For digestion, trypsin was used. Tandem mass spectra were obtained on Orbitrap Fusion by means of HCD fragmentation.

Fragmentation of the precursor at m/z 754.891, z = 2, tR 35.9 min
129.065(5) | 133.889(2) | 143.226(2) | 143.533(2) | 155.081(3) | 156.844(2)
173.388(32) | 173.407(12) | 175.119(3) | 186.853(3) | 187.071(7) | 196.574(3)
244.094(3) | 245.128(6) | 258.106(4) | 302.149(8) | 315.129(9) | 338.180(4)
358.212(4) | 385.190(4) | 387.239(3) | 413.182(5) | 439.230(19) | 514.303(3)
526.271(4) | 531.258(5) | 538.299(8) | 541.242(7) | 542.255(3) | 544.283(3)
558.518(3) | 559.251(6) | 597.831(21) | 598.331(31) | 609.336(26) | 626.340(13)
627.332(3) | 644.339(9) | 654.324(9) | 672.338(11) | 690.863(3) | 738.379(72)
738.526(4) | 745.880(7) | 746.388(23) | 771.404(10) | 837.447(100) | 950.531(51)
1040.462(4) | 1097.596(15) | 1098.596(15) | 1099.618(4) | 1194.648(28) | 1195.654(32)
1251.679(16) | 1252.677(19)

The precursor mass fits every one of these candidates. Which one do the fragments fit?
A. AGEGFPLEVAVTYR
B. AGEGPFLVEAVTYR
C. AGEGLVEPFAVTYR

Choose B, AGEGPFLVEAVTYR.

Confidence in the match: 0.99
Fragment annotation: 129.065: b2+, 155.081: int. GP, 175.119: y1+, 187.071: int. GE, 244.094: int. GEG, 245.128: int. PF, 258.106: b3+, 302.149: int. GPF, 315.129: b4+, 338.180: y2+, 358.212: int. PFL, 439.230: y3+, 531.258: a6+, 538.299: y4+, 541.242: b6-H2O+, 559.251: b6+, 597.831: y10++, 598.331: y10++ 13C, 609.336: y5+, 626.340: y11++, 644.339: a7+, 654.324: b7-H2O+, 672.338: b7+, 690.863: y12++, 738.379: y6+, 745.880: precursor-H2O++, 771.404: b8+, 837.447: y7+, 950.531: y8+, 1097.596: y9+, 1098.596: y9+ 13C, 1194.648: y10+, 1195.654: y10+ 13C, 1251.679: y11+, 1252.677: y11+ 13C